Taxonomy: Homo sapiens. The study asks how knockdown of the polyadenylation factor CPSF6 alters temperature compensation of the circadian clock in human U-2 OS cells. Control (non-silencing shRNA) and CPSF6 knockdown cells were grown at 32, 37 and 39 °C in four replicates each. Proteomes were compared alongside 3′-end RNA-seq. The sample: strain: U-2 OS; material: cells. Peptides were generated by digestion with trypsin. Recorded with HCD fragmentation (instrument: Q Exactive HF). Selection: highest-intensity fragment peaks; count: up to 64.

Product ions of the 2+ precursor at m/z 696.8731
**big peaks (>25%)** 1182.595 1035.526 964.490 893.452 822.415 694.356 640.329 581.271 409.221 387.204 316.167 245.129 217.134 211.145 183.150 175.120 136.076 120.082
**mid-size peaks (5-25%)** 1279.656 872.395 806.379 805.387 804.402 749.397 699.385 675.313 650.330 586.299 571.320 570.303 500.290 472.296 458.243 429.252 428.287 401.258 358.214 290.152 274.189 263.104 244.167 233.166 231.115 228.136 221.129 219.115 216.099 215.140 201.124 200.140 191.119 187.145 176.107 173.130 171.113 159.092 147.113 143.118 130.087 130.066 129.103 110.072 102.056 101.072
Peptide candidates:
1. LPFAAAQIGN[+0.9840]SFR, probability 98%
Monoisotopic mass: 1391.7197 Da; Mass error: +8.5 ppm; Share of listed intensity explained: 76%; Bonds covered: 10 of 12; Protein match: Glycine--tRNA ligase (GARS1, P41250)
Fragment assignments:
mz,ion
101.072,immonium Q
120.082,immonium F
143.118,internal-IG-CO
171.113,internal-IG
175.120,y1
183.150,a2
191.119,internal-FA-CO
211.145,b2
217.134,internal-PF-CO
219.115,internal-FA
245.129,internal-PF
290.152,internal-FAA
316.167,internal-PFA
358.214,b3
387.204,internal-PFAA
401.258,a4
409.221,y3
429.252,b4
458.243,internal-PFAAA
472.296,a5
500.290,b5
581.271,y5
586.299,internal-PFAAAQ
640.329,y12^2
694.356,y6
699.385,b7
804.402,y7-H2O
805.387,y7-NH3
822.415,y7
893.452,y8
964.490,y9
1035.526,y10
1182.595,y11
1279.656,y12